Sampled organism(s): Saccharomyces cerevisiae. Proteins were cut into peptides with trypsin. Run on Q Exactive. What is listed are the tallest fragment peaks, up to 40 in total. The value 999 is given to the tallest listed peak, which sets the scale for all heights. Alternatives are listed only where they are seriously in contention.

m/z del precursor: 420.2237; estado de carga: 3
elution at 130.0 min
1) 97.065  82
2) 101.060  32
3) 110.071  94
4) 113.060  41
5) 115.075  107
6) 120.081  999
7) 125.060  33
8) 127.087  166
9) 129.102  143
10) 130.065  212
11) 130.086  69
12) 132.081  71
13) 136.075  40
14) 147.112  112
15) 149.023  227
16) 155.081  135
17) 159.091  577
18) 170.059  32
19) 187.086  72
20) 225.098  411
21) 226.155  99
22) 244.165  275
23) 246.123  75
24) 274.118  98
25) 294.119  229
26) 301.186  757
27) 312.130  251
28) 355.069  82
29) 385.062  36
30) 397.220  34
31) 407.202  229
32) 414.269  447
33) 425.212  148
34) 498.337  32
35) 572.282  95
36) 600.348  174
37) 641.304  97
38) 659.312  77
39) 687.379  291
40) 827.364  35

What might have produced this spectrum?
SHSIFSWLGPK [high]

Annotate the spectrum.
147.112 -> y(1) | 244.165 -> y(2) | 301.186 -> y(3) | 414.269 -> y(4) | 600.348 -> y(5) | 687.379 -> y(6) | 225.098 -> b(2) | 312.130 -> b(3) | 425.212 -> b(4) | 572.282 -> b(5) | 659.312 -> b(6) | 129.102 -> y(1)-H2O | 130.086 -> y(1)-NH3 | 226.155 -> y(2)-H2O | 294.119 -> b(3)-H2O | 407.202 -> b(4)-H2O | 641.304 -> b(6)-H2O | 397.220 -> a(4) | 127.087 -> internal-GP-CO | 155.081 -> internal-GP | 246.123 -> internal-SW-CO | 274.118 -> internal-SW | 110.071 -> immonium H | 120.081 -> immonium F | 159.091 -> immonium W

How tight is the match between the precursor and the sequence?
Taking 420.2241 as the calculated m/z, the error equals -1.1 ppm.

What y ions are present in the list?
y1, y2, y3, y4, y5 and y6.

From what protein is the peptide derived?
Uncharacterized protein YGR266W (YGR266W, P53326), residues 350 to 360.